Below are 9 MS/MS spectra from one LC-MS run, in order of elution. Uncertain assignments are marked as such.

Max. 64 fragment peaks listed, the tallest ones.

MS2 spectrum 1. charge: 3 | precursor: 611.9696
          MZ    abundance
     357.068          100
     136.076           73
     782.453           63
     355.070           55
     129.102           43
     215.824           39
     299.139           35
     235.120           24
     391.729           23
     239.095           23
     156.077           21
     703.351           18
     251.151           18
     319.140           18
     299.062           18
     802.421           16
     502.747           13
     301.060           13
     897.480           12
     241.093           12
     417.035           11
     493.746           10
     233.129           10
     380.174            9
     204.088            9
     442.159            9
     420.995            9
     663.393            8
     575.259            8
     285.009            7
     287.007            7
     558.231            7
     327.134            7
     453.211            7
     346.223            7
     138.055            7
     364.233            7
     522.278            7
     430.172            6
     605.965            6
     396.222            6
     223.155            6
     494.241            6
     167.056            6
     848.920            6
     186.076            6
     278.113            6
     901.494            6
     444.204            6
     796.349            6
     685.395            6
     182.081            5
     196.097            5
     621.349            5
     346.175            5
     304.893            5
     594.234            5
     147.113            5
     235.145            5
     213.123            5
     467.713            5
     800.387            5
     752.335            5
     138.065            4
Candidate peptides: {"HPYKDEYVVKQQHY": "confident, 99%"}
Mods: none
Peak labels:
imm(Y): 136.076
y1: 182.081
b2: 235.120
y2: 319.140
b3-H2O: 380.174
y3-NH3: 430.172
int(KQQH): 522.278
y4-NH3: 558.231
y4: 575.259
p-H2O^3: 605.965
y5: 703.351
b6-H2O: 752.335
int(PYKDEY): 796.349
y12^2: 800.387
y6: 802.421
y13^2: 848.920
y7: 901.494

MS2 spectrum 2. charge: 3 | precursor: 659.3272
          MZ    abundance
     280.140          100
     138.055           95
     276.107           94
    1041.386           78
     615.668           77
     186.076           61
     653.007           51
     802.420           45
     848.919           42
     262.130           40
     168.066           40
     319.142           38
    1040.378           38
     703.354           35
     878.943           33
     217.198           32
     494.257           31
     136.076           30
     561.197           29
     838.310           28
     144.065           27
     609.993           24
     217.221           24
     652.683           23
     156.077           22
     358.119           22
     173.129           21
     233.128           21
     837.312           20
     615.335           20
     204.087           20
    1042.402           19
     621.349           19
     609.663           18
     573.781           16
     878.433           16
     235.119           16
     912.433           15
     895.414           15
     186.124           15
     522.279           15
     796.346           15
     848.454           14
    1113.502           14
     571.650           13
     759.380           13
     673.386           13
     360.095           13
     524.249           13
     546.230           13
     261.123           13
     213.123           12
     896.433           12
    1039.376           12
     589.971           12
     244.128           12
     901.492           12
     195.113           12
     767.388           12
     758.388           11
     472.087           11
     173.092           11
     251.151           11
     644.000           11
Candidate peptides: {"AAHPYKDEYVVKQQHY": "probable, 90%"}
Mods: none
Peak labels:
imm(Y): 136.076
b3-H2O: 262.130
b3: 280.140
y2: 319.142
int(KQQH): 522.279
y5: 703.354
y6: 802.420
y13^2: 848.919
y7: 901.492
b8: 912.433

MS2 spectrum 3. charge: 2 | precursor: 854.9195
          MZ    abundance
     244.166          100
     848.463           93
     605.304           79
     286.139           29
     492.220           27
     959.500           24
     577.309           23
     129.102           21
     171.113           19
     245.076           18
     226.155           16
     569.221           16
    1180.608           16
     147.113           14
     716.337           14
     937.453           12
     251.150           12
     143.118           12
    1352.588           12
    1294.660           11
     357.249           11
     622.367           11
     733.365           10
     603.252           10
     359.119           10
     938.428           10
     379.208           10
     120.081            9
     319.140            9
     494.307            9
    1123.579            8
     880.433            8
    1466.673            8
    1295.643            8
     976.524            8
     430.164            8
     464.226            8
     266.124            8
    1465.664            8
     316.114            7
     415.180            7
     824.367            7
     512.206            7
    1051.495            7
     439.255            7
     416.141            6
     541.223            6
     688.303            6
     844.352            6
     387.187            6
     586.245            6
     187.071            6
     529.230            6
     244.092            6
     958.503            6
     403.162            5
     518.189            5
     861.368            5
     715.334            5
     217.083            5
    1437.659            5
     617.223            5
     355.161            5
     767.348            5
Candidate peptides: {"VADENGFQPEGAHIPK": "confident, 99%"}
Mods: none
Peak labels:
imm(F): 120.081
y1-H2O: 129.102
a2: 143.118
y1: 147.113
b2: 171.113
int(AD): 187.071
int(DE-CO): 217.083
y2-H2O: 226.155
int(EN): 244.092
y2: 244.166
int(DE): 245.076
int(HI): 251.150
int(GAH): 266.124
b3: 286.139
int(ADE): 316.114
int(NGF): 319.140
int(QPE): 355.161
y3: 357.249
int(DEN): 359.119
int(GAHI): 379.208
a4: 387.187
b4: 415.180
int(DENG): 416.141
int(PEGAH): 492.220
y4: 494.307
b5-NH3: 512.206
b5: 529.230
b6-NH3: 569.221
b6: 586.245
int(PEGAHI): 605.304
y6: 622.367
b8-NH3: 844.352
y8: 848.463
b8: 861.368
y9-H2O: 958.503
y9-NH3: 959.500
y9: 976.524
y10: 1123.579
y11: 1180.608
y12: 1294.660
b13: 1352.588
b14: 1465.664
b14 isotope: 1466.673

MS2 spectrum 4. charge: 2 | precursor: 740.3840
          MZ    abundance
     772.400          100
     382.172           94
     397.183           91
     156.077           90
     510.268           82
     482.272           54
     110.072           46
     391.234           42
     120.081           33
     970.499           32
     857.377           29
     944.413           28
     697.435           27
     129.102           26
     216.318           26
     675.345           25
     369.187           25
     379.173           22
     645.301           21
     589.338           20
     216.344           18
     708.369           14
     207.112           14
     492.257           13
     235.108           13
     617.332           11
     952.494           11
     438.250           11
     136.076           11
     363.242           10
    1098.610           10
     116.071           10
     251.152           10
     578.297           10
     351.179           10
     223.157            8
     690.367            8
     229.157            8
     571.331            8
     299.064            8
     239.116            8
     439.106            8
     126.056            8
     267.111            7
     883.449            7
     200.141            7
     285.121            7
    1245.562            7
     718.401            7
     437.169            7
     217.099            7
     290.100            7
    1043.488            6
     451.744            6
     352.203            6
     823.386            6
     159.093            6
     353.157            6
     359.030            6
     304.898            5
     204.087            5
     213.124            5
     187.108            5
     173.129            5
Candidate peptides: {"TGTHIPTPPPVPEH": "confident, 99%"}
Mods: none
Peak labels:
imm(H): 110.072
y1: 156.077
int(HI-CO): 223.157
int(TH): 239.116
int(HI): 251.152
y2-H2O: 267.111
y2: 285.121
a4: 369.187
b4-H2O: 379.173
y3: 382.172
int(PPPV): 391.234
b4: 397.183
b9^2: 451.744
a5: 482.272
b5-H2O: 492.257
b5: 510.268
y5: 578.297
int(PTPPPV): 589.338
int(PPPVPE): 617.332
y6: 675.345
b7: 708.369
y7: 772.400
y9-H2O: 952.494
y9: 970.499

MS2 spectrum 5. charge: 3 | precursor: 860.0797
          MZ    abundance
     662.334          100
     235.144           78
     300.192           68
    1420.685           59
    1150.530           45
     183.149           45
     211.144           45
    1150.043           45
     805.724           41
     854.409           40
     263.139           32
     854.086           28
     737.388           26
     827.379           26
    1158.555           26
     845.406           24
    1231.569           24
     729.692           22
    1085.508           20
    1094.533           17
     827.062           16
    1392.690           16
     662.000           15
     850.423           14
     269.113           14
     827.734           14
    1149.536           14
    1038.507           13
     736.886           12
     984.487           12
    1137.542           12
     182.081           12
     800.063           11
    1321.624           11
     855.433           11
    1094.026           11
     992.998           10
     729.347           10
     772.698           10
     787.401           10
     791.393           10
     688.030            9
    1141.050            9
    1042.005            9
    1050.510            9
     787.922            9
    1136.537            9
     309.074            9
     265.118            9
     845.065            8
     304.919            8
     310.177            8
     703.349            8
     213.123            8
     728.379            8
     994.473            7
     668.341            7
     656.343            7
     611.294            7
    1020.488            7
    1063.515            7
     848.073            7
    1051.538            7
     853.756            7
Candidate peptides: {"VYESDFYTTRRSYTRPTVSSY": "probable, 90%"}
Mods: none
Peak labels:
y1: 182.081
a2: 235.144
b2: 263.139
y2: 269.113
y18^3: 729.692
y12^2: 736.886
y19^3: 772.698
y13^2: 787.401
y20^3: 827.062
p-NH3^3: 854.409
y16-NH3^2: 984.487
y16^2: 992.998
y17-NH3^2: 1042.005
y17^2: 1050.510
y18-NH3^2: 1085.508
y18^2: 1094.026
y18^2 isotope: 1094.533
y19-H2O^2: 1149.536
y19-NH3^2: 1150.043
y19^2: 1158.555
y20-NH3^2: 1231.569

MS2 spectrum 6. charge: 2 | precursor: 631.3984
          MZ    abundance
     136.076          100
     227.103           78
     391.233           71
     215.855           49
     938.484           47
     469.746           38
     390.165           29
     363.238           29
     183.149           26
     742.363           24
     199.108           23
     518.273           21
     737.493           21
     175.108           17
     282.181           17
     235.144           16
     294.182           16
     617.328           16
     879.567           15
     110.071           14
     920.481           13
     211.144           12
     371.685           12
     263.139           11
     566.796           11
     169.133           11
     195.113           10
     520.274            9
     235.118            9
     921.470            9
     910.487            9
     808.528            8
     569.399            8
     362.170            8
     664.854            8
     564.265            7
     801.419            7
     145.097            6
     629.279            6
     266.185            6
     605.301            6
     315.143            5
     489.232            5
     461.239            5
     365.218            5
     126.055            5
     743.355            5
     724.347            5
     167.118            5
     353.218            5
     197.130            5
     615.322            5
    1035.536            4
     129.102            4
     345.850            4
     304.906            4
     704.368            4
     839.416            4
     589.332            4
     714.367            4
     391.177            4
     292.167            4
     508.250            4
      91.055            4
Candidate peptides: {"TAPIAAPAPVLLK": "probable, 90%"}
Mods: none
Peak labels:
y1-H2O: 129.102
a2: 145.097
b4-H2O: 365.218
y5: 569.399
y7: 737.493
y8: 808.528
y9: 879.567
Probable co-eluting peptide: HPEGAHLPVPPPVPEYVG (3+), giving y2 175.108, b2 235.118, y5 564.265, b6 629.279, b7 742.363, b8 839.416, b9 938.484, b10 1035.536

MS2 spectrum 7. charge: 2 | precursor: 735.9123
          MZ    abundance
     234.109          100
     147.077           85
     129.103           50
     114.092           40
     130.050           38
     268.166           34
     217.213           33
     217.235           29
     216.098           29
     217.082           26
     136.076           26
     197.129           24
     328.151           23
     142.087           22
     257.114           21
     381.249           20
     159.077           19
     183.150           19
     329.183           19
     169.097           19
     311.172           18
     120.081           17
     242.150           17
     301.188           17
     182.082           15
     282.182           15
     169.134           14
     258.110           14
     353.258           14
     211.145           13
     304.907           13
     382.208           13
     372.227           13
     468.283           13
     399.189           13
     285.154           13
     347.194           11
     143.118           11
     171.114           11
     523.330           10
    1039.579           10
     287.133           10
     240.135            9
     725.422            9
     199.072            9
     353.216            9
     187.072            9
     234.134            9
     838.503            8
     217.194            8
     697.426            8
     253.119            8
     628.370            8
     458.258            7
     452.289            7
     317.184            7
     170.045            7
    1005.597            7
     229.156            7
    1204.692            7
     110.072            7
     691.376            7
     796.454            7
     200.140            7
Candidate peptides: {"SAGLAPIGLSSGLLSQ": "possible, 45%", "SAGIAPIGLSSGLISQ": "possible, 45%"}
Peak labels, assuming the first:
y1-NH3: 130.050
y1: 147.077
b2: 159.077
b3: 216.098
y2-NH3: 217.082
y2: 234.109
int(AGL): 242.150
int(PIG): 268.166
int(LAP): 282.182
a4: 301.188
b4-H2O: 311.172
b4: 329.183
y3: 347.194
int(PIGL): 381.249
b5-H2O: 382.208
int(PIGLS): 468.283

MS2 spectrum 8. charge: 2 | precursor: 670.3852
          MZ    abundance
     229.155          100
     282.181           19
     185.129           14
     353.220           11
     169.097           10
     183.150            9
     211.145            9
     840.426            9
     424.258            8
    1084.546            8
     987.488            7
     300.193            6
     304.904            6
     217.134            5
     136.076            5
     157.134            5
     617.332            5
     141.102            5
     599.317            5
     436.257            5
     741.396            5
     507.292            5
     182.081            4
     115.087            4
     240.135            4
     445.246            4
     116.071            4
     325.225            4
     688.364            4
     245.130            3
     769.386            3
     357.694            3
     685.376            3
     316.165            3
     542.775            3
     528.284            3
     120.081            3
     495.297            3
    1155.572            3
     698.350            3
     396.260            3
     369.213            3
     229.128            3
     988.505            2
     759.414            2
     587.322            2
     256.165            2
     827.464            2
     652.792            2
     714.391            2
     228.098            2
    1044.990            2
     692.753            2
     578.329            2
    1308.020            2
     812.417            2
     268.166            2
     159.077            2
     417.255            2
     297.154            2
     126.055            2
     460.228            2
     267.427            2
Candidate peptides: {"AAPLAYTAPLAAPL": "confident, 98%"}
Mods: none
Peak labels:
a2: 115.087
imm(Y): 136.076
int(AP-CO): 141.102
int(LA-CO): 157.134
int(AP): 169.097
int(LA): 185.129
y2-H2O: 211.145
y2: 229.155
b3: 240.135
int(LAA): 256.165
y3-H2O: 282.181
y3: 300.193
a4: 325.225
b4: 353.220
a5: 396.260
b5: 424.258
int(PLAY): 445.246
b6: 587.322
int(PLAYTA): 617.332
b7: 688.364
b8-H2O: 741.396
b8: 759.414

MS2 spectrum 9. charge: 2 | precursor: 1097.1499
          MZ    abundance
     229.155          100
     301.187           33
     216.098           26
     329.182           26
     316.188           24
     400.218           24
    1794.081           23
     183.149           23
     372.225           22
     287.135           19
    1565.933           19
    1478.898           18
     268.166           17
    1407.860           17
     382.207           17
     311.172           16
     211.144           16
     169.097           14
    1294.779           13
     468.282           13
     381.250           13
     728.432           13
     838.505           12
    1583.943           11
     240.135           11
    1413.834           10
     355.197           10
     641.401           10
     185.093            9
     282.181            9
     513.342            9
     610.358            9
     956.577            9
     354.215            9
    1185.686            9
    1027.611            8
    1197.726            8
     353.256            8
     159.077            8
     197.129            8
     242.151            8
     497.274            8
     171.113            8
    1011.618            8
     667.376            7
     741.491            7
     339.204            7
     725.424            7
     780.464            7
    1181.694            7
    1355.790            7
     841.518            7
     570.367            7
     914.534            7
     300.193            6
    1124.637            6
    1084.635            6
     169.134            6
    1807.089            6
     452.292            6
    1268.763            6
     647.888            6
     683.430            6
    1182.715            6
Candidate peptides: {"SAGLAPIGLSSGLLSQKLIASPL": "possible, 50%", "SAGIAPIGLSSGLISQKLIASPL": "possible, 50%"}
Peak labels, assuming the first:
b2: 159.077
int(AP): 169.097
int(GL): 171.113
int(SP): 185.093
y2-H2O: 211.144
b3: 216.098
y2: 229.155
int(AGL): 242.151
int(PIG): 268.166
int(LAP): 282.181
a4: 301.187
b4-H2O: 311.172
y3: 316.188
b4: 329.182
int(GLAP): 339.204
a5: 372.225
int(PIGL): 381.250
b5-H2O: 382.207
b5: 400.218
int(PIGLS): 468.282
b6: 497.274
b7: 610.358
b8: 667.376
y7: 741.491
b9: 780.464
y9: 956.577
b13: 1124.637
y14: 1413.834
y16-H2O: 1565.933
y16: 1583.943
y18: 1794.081
b19: 1807.089

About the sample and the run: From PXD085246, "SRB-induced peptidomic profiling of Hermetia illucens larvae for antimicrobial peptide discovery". Sample organism: Hermetia illucens. Sample conditions: material: whole larvae; time: fifth-instar larvae, 24 h after challenge; treatment: untreated control; extract: 8 M urea lysate, ultrafiltration filtrate (peptides). Was there a digestion step? No, the peptides were measured without protease treatment. How were the spectra acquired? On Q Exactive HF-X, using HCD.